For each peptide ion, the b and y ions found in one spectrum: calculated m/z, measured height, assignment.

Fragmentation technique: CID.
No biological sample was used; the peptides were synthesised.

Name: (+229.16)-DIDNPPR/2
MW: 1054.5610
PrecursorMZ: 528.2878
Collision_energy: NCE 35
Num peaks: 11
175.12 20 y1
272.17 10 y2
345.20 60 b1
369.22 60 y3
458.28 30 b2
483.27 949 y4
573.31 999 b3
687.35 150 b4
711.38 40 y6
784.40 10 b5
881.46 10 b6

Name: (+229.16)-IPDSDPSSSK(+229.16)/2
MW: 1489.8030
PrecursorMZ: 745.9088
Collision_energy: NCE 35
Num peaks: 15
343.25 390 b1
376.28 30 y1
440.31 10 b2
463.31 30 y2
550.34 30 y3
555.33 340 b3
574.79 70 y9(2+)
637.37 10 y4
642.37 20 b4
734.42 999 y5
757.39 559 b5
849.45 20 y6
936.48 320 y7
1051.51 10 y8
1148.56 869 y9

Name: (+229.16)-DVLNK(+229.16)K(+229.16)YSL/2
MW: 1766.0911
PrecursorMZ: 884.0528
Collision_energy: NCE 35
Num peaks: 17
345.20 110 b1
444.27 80 b2
548.86 30 y5(2+)
557.35 80 b3
605.88 60 y6(2+)
662.42 80 y7(2+)
671.39 60 b4
693.46 310 b6(2+)
711.96 999 y8(2+)
739.46 110 y4
774.99 460 b7(2+)
818.51 300 b8(2+)
1028.65 60 b5
1096.71 70 y5
1210.76 140 y6
1323.84 100 y7
1422.91 100 y8

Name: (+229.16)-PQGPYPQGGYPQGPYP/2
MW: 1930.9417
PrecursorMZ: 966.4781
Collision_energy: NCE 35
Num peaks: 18
376.19 20 y3
433.21 40 y4
455.28 20 b2
658.32 559 y6
772.42 230 b5
821.38 60 y7
869.47 20 b6
878.40 30 y8
935.43 50 y9
997.53 80 b7
1054.55 30 b8
1111.57 50 b9
1160.54 110 y11
1274.64 999 b10
1371.69 10 b11
1477.67 20 y14
1499.75 140 b12
1556.77 60 b13